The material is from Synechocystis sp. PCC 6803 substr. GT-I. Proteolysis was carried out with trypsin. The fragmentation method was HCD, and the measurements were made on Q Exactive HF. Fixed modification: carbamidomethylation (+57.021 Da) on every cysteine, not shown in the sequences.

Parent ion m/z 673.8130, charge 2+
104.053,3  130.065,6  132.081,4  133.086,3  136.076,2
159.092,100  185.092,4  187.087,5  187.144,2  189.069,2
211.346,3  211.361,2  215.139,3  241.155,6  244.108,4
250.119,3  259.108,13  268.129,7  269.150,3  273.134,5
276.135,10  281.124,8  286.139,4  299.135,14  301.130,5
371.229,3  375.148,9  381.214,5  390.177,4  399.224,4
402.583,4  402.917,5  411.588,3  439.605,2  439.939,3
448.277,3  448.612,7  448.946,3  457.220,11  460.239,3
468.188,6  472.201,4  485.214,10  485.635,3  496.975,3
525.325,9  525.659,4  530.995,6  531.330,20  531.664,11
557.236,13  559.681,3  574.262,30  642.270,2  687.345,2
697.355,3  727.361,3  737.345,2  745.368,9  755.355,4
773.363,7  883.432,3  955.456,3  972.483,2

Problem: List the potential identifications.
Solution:
* MGWPSTLPSNWA: 99%

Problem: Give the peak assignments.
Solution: 104.053 imm M | 159.092 imm W | 185.092 internal PS | 187.144 internal TL-CO | 189.069 b2 | 215.139 internal TL | 244.108 internal GW | 268.129 internal PST-H2O | 273.134 internal NW-CO | 276.135 y2 | 281.124 internal PSN-H2O | 286.139 internal PST | 299.135 internal PSN | 301.130 internal NW | 375.148 b3 | 390.177 y3 | 399.224 internal PSTL | 472.201 b4 | 485.214 internal PSNW | 557.236 y5-NH3 | 574.262 y5 | 642.270 b6-H2O | 687.345 y6 | 745.368 a7 | 755.355 b7-H2O | 773.363 b7 | 955.456 y9-NH3 | 972.483 y9

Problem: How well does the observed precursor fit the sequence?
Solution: A theoretical m/z of 673.8135 puts the error at -0.8 ppm.